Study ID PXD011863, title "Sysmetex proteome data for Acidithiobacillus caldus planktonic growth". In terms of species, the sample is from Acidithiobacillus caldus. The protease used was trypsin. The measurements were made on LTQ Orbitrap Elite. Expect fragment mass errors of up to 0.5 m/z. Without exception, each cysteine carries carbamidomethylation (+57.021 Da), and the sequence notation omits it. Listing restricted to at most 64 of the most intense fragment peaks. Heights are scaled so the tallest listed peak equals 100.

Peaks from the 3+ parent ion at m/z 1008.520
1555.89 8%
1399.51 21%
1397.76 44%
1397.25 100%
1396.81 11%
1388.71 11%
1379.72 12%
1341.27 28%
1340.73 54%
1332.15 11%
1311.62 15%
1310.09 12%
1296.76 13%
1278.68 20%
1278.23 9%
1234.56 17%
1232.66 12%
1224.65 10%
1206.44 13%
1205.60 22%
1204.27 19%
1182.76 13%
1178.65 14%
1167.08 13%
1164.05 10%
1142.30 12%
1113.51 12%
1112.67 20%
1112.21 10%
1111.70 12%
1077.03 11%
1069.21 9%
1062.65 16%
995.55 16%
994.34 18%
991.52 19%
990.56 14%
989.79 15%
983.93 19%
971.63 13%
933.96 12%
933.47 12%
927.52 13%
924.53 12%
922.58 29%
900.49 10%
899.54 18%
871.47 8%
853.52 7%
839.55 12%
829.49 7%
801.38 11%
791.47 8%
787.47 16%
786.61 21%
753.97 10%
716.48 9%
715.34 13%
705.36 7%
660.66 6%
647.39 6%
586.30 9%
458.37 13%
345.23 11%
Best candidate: DTPGVETTTGPLGQGLANGVGMALAEQILGR, probability 90%
Modified residues: none
Formula: C128H215N37O45S
Calculated monoisotopic mass: 3022.5393 Da
Bond coverage: 8 of 30
From protein: Transketolase (BAE27_14770, A0A1E7YWH2)
Protein positions: 106-136
Species: Acidithiobacillus caldus
Neutral mass: 3022.538 Da
Stretches of unproven order: D1-T8, T9-V20, G21-L24, G30-R31
Fragment assignments:
345.23 y3
458.37 y4
586.30 y5
715.34 y6
786.61 y7
1112.21 y23++
801.38 b8
933.96 b20++
1396.81 b29++
1296.76 y13-H2O
753.97 b16-H2O++
924.53 b20-H2O++
899.54 y8 or y18++